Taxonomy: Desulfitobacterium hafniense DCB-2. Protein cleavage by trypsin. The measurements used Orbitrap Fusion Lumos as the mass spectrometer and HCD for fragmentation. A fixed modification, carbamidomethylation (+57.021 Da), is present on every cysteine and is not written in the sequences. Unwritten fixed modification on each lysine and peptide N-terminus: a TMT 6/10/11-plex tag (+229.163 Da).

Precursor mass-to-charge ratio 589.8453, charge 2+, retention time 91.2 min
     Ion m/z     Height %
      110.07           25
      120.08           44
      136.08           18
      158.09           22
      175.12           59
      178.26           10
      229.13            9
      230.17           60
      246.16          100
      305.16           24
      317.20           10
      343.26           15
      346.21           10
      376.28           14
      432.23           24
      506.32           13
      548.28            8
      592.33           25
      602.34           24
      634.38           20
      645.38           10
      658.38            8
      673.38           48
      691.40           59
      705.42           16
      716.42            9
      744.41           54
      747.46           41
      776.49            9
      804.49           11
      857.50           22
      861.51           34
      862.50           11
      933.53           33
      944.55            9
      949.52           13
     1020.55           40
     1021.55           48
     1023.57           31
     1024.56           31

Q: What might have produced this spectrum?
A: SDLGAALFR, 99%

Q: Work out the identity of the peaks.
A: 175.12: y1, 747.46: y7, 317.20: b1, 432.23: b2, 602.34: b4, 673.38: b5, 744.41: b6, 857.50: b7, 158.09: y1-NH3, 305.16: y2-NH3, 645.38: a5, 716.42: a6, 120.08: imm(F), 230.17: tag ion

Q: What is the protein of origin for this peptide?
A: Uncharacterized protein (Dhaf_1570, B8FP95), residues 107 to 115.

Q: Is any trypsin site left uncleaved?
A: There are none.